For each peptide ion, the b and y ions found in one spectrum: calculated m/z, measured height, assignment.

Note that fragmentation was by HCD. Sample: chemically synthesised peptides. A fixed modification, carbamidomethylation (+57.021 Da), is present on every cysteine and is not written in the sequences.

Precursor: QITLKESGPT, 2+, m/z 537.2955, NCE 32
120.066	6	y1+
217.118	59	y2+
242.150	15	b2+
274.140	11	y3+
343.198	3	b3+
361.172	6	y4+
416.724	3	y8++
456.282	2	b4+
477.766	5	b9++
490.214	6	y5+
618.309	52	y6+
731.393	28	y7+
832.441	100	y8+
857.473	3	b8+
945.525	6	y9+

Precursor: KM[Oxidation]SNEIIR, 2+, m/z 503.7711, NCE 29
175.119	27	y1+
276.138	11	b2+
288.203	7	y2+
401.287	13	y3+
439.724	5	y7++
530.330	6	y4+
644.373	14	y5+
719.339	5	b6+
731.405	100	y6+
832.423	6	b7+
878.440	58	y7+

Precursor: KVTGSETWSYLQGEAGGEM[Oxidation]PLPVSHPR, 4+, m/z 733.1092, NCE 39
137.082	7	y3+++
175.119	18	y1+
228.171	3	b2+
272.172	31	y2+
346.696	6	y6++
409.231	8	y3+
496.263	16	y4+
595.331	5	y5+
602.314	6	b6+
646.824	2	y12++
692.384	100	y6+
703.362	9	b7+
775.375	3	y15++
805.468	4	y7+
839.404	2	y16++
889.441	6	b8+
902.521	51	y8+
976.473	8	b9+
977.478	5	y18++
1049.556	4	y9+
1139.537	8	b10+

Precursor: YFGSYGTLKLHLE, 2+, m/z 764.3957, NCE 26
148.060	5	y1+
261.145	29	y2+
311.139	58	b2+
368.160	26	b3+
398.203	30	y3+
427.261	1	y7++
455.193	21	b4+
455.771	4	y8++
511.287	15	y4+
537.303	10	y9++
580.819	14	y10++
609.330	100	y11++
618.256	7	b5+
634.327	53	b11++
639.382	25	y5+
675.277	2	b6+
682.864	57	y12++
690.869	63	b12++
752.466	18	y6+
776.325	2	b7+
853.514	15	y7+
889.409	4	b8+
910.536	68	y8+
1017.504	4	b9+
1073.599	41	y9+
1130.588	16	b10+
1160.631	14	y10+
1217.652	83	y11+
1267.647	17	b11+
1364.721	5	y12+